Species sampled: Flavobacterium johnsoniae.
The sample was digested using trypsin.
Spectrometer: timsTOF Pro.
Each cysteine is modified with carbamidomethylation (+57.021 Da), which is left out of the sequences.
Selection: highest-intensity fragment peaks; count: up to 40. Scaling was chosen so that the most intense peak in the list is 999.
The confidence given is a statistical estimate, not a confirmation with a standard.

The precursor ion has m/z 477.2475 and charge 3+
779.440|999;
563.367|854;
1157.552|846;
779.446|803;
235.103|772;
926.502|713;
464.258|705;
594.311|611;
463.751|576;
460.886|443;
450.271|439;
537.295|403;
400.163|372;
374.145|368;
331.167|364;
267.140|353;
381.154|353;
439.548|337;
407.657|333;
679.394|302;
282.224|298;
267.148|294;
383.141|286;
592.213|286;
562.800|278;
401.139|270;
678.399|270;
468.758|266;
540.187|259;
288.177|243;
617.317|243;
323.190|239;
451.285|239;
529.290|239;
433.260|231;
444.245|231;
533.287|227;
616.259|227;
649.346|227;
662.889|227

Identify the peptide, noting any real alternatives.
* NQNFFTDLKFR, 0.99

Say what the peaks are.
* 563.367 = y4
* 678.399 = y5
* 779.440 = y6
* 926.502 = y7
* 463.751 = y7^2
* 537.295 = y8^2
* 594.311 = y9^2
* 433.260 = y3-NH3
* 649.346 = y10-H2O^2

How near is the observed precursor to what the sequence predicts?
We calculate m/z 477.2456, so the error is +4.0 ppm.